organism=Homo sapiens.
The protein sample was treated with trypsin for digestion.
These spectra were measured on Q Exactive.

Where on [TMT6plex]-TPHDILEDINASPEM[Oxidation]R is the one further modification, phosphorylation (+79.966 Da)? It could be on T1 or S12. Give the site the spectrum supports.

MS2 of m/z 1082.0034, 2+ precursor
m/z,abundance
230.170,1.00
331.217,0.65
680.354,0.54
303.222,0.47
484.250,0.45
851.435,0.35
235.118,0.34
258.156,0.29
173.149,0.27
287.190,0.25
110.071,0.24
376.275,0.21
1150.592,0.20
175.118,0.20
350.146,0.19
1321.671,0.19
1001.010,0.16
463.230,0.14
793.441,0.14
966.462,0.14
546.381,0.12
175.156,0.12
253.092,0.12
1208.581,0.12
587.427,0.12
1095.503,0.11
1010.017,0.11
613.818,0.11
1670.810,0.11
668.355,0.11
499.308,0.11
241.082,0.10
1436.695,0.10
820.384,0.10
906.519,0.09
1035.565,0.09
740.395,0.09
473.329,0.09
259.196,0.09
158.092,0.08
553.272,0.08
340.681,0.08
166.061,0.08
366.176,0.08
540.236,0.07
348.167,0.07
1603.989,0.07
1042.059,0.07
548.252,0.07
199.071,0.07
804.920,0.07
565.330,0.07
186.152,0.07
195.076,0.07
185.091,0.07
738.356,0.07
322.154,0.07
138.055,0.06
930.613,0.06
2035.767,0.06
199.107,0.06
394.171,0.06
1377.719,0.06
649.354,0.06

A modification at S12 accounts for b1 at 331.217, b5 at 793.441 and b8 at 1150.592, whereas one at T1 does not. site: S12 | peptide: [TMT6plex]-TPHDILEDINAS[Phospho]PEM[Oxidation]R.

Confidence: 0.99
Interpreted peaks:
m/z 175.118: y1 +R
m/z 322.154: y2 +M[Oxidation]
m/z 548.252: y4 +PE
m/z 331.217: b1 +[TMT6plex]-T
m/z 565.330: b3 +PH
m/z 680.354: b4 +D
m/z 793.441: b5 +I
m/z 906.519: b6 +L
m/z 1035.565: b7 +E
m/z 1150.592: b8 +D
m/z 1377.719: b10 +IN
m/z 158.092: y1-NH3
m/z 258.156: y2-CH4SO
m/z 484.250: y4-CH4SO
m/z 303.222: a1
m/z 350.146: int(PHD)
m/z 366.176: int(HDI)
m/z 463.230: int(PHDI)
m/z 110.071: immonium H
m/z 230.170: intact tag